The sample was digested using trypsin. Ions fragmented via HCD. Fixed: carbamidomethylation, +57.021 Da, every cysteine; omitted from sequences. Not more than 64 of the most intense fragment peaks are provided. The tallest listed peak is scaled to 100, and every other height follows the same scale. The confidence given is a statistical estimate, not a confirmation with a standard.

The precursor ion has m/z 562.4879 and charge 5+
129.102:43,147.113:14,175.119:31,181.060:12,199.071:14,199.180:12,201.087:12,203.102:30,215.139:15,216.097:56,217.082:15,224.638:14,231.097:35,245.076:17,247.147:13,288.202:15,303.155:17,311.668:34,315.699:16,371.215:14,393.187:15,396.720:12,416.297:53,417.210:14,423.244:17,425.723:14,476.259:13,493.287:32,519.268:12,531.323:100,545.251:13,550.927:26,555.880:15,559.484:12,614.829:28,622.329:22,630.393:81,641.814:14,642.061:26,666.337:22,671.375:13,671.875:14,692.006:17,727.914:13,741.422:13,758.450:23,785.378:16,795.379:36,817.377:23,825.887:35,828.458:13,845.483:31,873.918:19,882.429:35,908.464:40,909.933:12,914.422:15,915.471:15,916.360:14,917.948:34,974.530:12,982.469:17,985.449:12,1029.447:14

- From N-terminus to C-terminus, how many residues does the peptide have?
  24 amino acid residues.

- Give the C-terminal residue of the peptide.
  Arginine (R).

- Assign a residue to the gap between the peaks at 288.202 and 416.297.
  The separation is 128.095, consistent with lysine (K) at residue mass 128.095.

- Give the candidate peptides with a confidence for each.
  KVQHELDEAEERADIAESQVN(deam)KLR - 0.99

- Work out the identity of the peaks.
  531.323 -> y4 | 630.393 -> y5 | 216.097 -> internal-SQ | 416.297 -> y3 | 825.887 -> b14 2+ | 882.429 -> b15 2+ | 311.668 -> b5 2+ | 917.948 -> b16 2+ | 493.287 -> b4 | 175.119 -> y1 | 845.483 -> y7 | 550.927 -> b14 3+ | 758.450 -> y6 | 817.377 -> b14-NH3 2+ | 622.329 -> b5 | 873.918 -> b15-NH3 2+ | 303.155 -> b5-NH3 2+ | 982.469 -> b17 2+ | 245.076 -> internal-DE | 692.006 -> y18 3+ | 423.244 -> y7 2+ | 315.699 -> y5 2+ | 915.471 -> y16 2+ | 288.202 -> y2 | 217.082 -> internal-ES | 425.723 -> b7 2+ | 199.071 -> internal-ES-H2O | 371.215 -> y6-NH3 2+ | 417.210 -> b7-NH3 2+ | 741.422 -> y6-NH3 | 476.259 -> b4-NH3 | 247.147 -> b4 2+ | 828.458 -> y7-NH3 | 974.530 -> y8 | 201.087 -> internal-EA